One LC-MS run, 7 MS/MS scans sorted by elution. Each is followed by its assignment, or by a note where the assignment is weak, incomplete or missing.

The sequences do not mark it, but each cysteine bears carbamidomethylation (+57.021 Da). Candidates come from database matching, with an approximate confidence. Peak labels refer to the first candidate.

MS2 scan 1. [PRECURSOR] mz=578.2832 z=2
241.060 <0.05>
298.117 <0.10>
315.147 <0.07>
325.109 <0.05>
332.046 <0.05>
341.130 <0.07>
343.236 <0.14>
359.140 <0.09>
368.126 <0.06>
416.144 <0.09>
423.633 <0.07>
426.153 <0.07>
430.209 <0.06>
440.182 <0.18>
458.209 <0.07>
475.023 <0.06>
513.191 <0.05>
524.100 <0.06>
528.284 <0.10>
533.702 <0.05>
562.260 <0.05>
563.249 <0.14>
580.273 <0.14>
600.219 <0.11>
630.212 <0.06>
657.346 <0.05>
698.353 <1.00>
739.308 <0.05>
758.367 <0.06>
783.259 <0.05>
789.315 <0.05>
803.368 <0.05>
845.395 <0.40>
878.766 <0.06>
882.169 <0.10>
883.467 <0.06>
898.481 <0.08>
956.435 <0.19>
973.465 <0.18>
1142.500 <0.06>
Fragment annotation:
y7	698.353
b3	359.140
y9	898.481
b3-H2O	341.130
b4	458.209
y4-NH3	430.209
Proposed peptide: CPTVPGPASNR, probability 45%; else something unlisted, probability 55%

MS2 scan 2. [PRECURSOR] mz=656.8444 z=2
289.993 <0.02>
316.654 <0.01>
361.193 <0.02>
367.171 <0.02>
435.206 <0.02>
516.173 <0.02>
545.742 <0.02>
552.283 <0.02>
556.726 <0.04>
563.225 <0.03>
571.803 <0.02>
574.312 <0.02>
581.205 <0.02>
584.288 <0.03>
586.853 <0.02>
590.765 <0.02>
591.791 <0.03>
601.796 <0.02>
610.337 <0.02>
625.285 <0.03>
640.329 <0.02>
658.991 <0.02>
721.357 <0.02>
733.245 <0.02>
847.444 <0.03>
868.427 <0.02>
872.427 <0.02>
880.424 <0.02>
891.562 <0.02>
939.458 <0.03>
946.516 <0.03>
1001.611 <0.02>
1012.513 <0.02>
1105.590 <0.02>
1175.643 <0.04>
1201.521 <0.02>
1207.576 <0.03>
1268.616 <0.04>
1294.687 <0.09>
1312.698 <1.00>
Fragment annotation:
y12	1175.643
y8	847.444
b10	939.458
y9	946.516
b4	367.171
b9	868.427
b8-H2O	721.357
y5	574.312
Proposed peptide: HASAVTTAEALNK, probability 75%; else something unlisted, probability 25%

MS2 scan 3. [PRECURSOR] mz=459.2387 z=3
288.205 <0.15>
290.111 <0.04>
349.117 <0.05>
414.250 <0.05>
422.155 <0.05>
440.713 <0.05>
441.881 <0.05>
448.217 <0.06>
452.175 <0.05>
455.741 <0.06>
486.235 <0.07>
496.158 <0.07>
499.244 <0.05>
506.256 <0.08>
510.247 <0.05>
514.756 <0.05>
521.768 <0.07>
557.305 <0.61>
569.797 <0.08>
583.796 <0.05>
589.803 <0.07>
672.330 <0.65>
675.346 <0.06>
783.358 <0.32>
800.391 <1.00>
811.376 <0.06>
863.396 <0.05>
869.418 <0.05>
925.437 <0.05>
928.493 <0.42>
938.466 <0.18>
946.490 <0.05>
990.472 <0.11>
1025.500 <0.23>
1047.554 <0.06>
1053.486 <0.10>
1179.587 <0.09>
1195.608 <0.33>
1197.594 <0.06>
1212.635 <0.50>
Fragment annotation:
y7	800.391
y6	672.330
y5	557.305
y11	1212.635
y8	928.493
y11-NH3	1195.608
y7-NH3	783.358
y9-NH3	1025.500
y2	288.205
y10-NH3(2+)	569.797
int(NKQD)	486.235
y9(2+)	521.768
y8-H2O(2+)	455.741
b4	448.217
Proposed peptide: YGLNKQDGT[Dehydrated]ELR, probability 60%; else YGLNKQDGTE[Dehydrated]LR, probability 30%
Taxon: Flavobacterium johnsoniae

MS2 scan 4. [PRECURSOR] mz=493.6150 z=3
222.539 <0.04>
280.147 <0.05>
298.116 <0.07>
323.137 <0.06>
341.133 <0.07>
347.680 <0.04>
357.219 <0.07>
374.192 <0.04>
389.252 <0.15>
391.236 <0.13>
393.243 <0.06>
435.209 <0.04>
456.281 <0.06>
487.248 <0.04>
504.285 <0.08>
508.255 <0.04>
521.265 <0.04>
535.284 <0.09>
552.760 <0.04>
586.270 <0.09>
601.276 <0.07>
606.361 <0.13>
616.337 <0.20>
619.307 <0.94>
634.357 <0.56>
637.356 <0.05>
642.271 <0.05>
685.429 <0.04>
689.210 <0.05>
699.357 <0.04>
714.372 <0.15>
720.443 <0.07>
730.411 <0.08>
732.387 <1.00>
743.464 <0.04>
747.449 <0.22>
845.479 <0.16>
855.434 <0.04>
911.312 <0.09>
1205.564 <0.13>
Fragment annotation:
y6	732.387
y5	619.307
b6	634.357
b7	747.449
b6-H2O	616.337
y7	845.479
y3	389.252
y6-H2O	714.372
a6	606.361
b3	391.236
b5	535.284
b7-NH3	730.411
y4	504.285
y4-NH3	487.248
Proposed peptide: KYVGSVILN[Deamidated]DNKK, probability 98%
Mods: deamidation on N9 | Theoretical neutral mass: 1477.8140 Da | Bonds covered: 7 of 12 | Taxon: Flavobacterium johnsoniae | Order not shown by the fragments: K1-V3, G4-S5, N11-K13

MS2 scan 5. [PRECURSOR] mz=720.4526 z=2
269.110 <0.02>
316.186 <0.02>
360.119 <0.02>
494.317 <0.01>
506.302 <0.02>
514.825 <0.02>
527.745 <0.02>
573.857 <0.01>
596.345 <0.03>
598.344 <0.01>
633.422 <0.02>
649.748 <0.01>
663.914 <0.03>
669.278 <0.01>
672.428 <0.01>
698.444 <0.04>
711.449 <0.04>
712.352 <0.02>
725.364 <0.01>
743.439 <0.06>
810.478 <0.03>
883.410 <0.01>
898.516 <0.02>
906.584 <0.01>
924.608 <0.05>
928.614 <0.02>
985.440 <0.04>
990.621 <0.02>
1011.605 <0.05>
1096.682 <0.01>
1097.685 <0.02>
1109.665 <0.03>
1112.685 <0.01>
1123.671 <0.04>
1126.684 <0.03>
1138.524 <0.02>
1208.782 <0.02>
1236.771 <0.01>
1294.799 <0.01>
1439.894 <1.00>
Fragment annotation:
precursor	1439.894
b7	743.439
y9	924.608
b11	1123.671
precursor-H2O(2+)	711.449
y11	1126.684
y11-NH3	1109.665
b12	1236.771
Proposed peptide: VTITTARPGIIIGK, probability 80%; else something unlisted, probability 20%

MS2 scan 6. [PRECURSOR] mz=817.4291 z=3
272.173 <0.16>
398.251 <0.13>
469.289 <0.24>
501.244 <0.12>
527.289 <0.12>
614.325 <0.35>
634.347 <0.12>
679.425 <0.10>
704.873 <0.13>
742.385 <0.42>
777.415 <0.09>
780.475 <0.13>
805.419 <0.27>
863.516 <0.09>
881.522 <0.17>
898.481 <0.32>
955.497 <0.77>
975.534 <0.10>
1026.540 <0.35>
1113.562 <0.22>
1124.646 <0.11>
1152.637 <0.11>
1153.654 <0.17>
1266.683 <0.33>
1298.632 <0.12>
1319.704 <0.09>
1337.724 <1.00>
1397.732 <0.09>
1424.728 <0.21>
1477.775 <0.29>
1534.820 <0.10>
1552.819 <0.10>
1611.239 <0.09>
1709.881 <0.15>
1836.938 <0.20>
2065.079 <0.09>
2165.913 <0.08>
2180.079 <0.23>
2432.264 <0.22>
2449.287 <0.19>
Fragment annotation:
b14	1337.724
y9	955.497
y6	742.385
y5	614.325
y10	1026.540
b13	1266.683
y8	898.481
b16-H2O	1477.775
b18(2+)	805.419
b5	469.289
y11	1113.562
b15	1424.728
b20	1836.938
b9	881.522
y2	272.173
b4	398.251
b8	780.475
y4	501.244
b11(2+)	527.289
y13	1298.632
a12	1124.646
b12	1152.637
b17	1552.819
b17-H2O	1534.820
b21(2+)	975.534
b7	679.425
b9-H2O	863.516
b14-H2O	1319.704
y14	1397.732
Proposed peptide: RAGIAPLTTDGVNASAGGVQINDPR, probability 99%
Mods: none | Theoretical neutral mass: 2449.2673 Da | Bonds covered: 17 of 24 | Taxon: Flavobacterium johnsoniae | Order not shown by the fragments: R1-I4, P6-L7, D10-G11, N22-D23, P24-R25

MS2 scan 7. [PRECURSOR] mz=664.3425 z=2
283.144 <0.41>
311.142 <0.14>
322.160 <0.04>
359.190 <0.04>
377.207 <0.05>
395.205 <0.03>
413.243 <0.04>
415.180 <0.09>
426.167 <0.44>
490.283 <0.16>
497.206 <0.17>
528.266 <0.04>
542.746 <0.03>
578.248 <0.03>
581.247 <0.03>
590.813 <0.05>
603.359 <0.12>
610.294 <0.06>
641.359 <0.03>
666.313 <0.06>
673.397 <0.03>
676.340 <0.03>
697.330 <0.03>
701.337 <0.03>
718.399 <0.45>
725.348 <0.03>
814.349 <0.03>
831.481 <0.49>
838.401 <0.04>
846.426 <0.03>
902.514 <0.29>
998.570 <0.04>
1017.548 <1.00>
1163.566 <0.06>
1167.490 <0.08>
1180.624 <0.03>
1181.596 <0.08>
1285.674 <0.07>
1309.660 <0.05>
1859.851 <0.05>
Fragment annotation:
y9	1017.548
y7	831.481
y6	718.399
b3	426.167
a2	283.144
y8	902.514
b4	497.206
y4	490.283
b2	311.142
b10	1181.596
b5	610.294
b10-H2O	1163.566
y10(2+)	590.813
y3	377.207
y3-H2O	359.190
b7	838.401
int(AIDI)	413.243
y10	1180.624
Proposed peptide: FYDAIDIIETK, probability 99%
Mods: none | Theoretical neutral mass: 1326.6707 Da | Bonds covered: 8 of 10 | Taxon: Flavobacterium johnsoniae | Order not shown by the fragments: D6-I7, E9-T10

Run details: Sampled organism(s): Flavobacterium johnsoniae. Digested with trypsin. The spectra were recorded on timsTOF Pro.